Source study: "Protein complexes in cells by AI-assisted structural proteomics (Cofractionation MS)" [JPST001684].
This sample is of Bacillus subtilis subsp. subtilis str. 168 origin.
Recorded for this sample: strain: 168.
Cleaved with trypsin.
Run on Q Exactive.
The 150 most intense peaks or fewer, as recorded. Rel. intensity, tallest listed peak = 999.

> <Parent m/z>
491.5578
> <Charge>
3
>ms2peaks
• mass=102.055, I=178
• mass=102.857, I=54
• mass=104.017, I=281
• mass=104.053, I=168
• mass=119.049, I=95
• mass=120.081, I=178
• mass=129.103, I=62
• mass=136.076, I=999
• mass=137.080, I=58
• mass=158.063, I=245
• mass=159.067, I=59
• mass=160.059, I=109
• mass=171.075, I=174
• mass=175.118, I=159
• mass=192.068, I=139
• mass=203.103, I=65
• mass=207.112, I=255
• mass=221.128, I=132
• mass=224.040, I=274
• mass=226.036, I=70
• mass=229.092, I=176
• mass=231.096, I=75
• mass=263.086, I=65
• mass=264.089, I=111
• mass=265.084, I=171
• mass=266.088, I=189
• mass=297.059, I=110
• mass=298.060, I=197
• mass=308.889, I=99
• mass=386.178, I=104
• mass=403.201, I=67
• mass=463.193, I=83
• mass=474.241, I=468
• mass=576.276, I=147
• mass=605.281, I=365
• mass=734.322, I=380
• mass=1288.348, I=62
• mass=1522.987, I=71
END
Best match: SFNNIYEMANNR
Probability correct: 99%
Could also be: none found
Chemical formula: C62H93N19O21S
Cleavages seen: 7 of 11
From protein: Cryptic catabolic NAD-specific glutamate dehydrogenase GudB (gudB, P50735)
Location: 390-401
Species: Bacillus subtilis
Precursor neutral mass: 1471.652 Da
Fragment annotation: 102.055 E immonium, 104.053 M immonium, 120.081 F immonium, 136.076 Y immonium, 137.080 Y immonium+i, 175.118 y(1), 207.112 a(2), 229.092 internal NN, 386.178 y(3)-NH3, 403.201 y(3), 463.193 b(4), 474.241 y(4), 576.276 b(5), 605.281 y(5), 734.322 y(6)